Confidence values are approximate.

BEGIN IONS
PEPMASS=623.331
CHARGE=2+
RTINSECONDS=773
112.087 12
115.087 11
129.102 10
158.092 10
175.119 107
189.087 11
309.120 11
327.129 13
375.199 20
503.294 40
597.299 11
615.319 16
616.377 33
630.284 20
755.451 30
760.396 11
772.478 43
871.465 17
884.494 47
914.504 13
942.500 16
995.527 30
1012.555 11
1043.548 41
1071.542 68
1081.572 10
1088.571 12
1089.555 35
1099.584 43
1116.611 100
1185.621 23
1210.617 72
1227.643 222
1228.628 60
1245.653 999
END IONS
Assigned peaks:
  175.119 y1
  375.199 y3
  503.294 y4
  616.377 y5
  772.478 y6
  1116.611 y9
  630.284 b5
  871.465 b7
  942.500 b8
  1071.542 b9
  158.092 y1-NH3
  755.451 y6-NH3
  884.494 y7-NH3
  1012.555 y8-NH3
  1099.584 y9-NH3
  327.129 b3-H2O
  189.087 a2
  914.504 a8
  1043.548 a9
  1245.653 precursor
  112.087 Imm-R-NH3
Putative IDs: {"ESQERIKAER": "secure"}
Monoisotopic mass: 1244.6473 Da
Matched intensity: 76%
Bonds covered: 7 of 9
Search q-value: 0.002
Protein: Transcription factor Jun (JUN, P05412)
Position in protein: 248-257
Taxon: Homo sapiens
Neutral mass: 1244.647 Da
Order not fixed by the main ion series: S2-E4

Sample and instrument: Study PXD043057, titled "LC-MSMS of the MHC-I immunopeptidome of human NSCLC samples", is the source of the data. Organism(s): Homo sapiens. Sample conditions: material: lung tumor tissue; clinical group: non-small cell lung carcinoma; extract: MHC class I immunoprecipitation (W6/32), eluted peptides. Undigested sample; no protease applied. Acquisition instrument: orbitrap.